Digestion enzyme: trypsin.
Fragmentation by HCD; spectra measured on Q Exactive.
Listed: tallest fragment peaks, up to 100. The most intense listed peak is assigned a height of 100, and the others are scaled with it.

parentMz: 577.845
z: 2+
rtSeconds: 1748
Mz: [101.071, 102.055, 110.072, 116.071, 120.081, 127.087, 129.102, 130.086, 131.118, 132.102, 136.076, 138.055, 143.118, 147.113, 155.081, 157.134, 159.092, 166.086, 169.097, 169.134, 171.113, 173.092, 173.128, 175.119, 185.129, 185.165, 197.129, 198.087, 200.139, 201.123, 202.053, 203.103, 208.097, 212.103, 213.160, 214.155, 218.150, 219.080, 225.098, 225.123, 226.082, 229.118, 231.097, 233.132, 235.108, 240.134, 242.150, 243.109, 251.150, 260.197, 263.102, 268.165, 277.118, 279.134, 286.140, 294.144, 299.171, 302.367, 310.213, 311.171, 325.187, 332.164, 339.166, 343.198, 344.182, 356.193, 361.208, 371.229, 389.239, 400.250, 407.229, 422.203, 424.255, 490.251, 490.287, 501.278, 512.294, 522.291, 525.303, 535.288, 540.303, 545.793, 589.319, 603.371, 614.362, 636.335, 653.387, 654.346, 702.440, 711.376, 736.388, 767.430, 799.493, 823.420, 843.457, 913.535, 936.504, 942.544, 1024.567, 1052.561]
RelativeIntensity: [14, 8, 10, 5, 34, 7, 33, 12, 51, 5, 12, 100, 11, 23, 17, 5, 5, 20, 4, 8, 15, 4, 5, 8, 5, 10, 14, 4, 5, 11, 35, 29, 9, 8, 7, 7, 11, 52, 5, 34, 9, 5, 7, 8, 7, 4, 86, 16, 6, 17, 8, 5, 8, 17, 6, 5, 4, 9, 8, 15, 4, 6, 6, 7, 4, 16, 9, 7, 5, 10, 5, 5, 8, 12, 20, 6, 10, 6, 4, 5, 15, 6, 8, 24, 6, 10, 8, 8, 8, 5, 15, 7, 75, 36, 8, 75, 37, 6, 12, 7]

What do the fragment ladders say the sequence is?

The precursor m/z of 577.845 at charge 2+ translates to a neutral mass of 1153.675 Da.

y series from the C-terminal end, starting value H2O + H+ (19.018):
y1 147.113: +128.095 = K
y2 260.197: +113.084 = L/I
y3 389.239: +129.042 = E
y4 490.287: +101.048 = T
y5 603.371: +113.084 = L/I
y6 702.440: +99.069 = V
y7 799.493: +97.053 = P
y8 913.535: +114.042 = N
Interval from the last y ion to the full peptide (MH+): 241.15 = a gap that could be L/I + Q

The b series goes from the N-terminus, and its starting value is a proton (1.007):
b2 242.150: +241.143 = a gap that could be L/I + Q
b3 356.193: +114.043 = N

Combined: <gap 241.143>NPVLTELK. These steps give only the mass of each gap. Each L may be isoleucine.

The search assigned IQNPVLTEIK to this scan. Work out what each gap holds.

241.143 = IQ (calculated 241.143)
The peptide's calculated mass is 1153.671 Da.

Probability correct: 99%
Ions assigned: 101.071 = Imm-Q, 102.055 = Imm-E, 129.102 = y1-H2O, 130.086 = y1-NH3, 147.113 = y1, 214.155 = a2, 225.123 = b2-NH3, 242.150 = b2, 260.197 = y2, 310.213 = PVL internal, 311.171 = NPV internal, 339.166 = b3-NH3, 344.182 = LTE internal, 356.193 = b3, 371.229 = y3-H2O, 389.239 = y3, 400.250 = y7(2+), 424.255 = NPVL internal, 490.287 = y4, 512.294 = y9-H2O(2+), 535.288 = b5-NH3, 540.303 = PVLTE internal, 603.371 = y5, 653.387 = PVLTEI internal, 702.440 = y6, 799.493 = y7, 913.535 = y8, 1024.567 = y9-NH3